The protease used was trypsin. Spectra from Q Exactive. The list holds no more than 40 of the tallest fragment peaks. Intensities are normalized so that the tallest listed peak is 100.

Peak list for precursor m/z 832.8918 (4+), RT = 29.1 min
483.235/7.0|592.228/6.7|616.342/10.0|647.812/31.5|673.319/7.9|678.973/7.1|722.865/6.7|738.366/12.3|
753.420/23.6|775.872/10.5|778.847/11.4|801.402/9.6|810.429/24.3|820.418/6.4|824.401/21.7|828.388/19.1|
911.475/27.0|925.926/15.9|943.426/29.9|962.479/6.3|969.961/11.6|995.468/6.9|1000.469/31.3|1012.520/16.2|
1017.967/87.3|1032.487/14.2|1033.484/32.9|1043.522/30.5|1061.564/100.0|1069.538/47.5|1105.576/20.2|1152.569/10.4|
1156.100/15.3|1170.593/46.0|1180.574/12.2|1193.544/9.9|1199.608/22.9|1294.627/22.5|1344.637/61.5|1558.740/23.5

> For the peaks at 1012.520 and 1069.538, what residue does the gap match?
The peaks are 57.018 apart, matching glycine (G) with residue mass 57.021.

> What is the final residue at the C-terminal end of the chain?
R (arginine).

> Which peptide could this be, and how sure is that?
* TEVGYSHGIVHNPSYEDVC[Propionamide]TGTTGHNEVVR (probable, 90%)

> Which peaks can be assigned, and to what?
y18^2 1017.967; y12 1344.637; y10 1069.538; y11 1170.593; y28^3 1033.484; b12^2 647.812; y27^3 1000.469; b10 1043.522; b17^2 943.426; y8 911.475; y7 810.429; y14 1558.740; b12 1294.627; precursor-H2O^4 828.388; y9 1012.520; y16^2 925.926; b11 1180.574; y11-H2O 1152.569; y5 616.342; y18^3 678.973; internal PSYED 592.228

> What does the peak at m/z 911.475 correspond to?
For m/z 911.475, the assignment is y8: the last 8 residues (TGHNEVVR), charge 1+.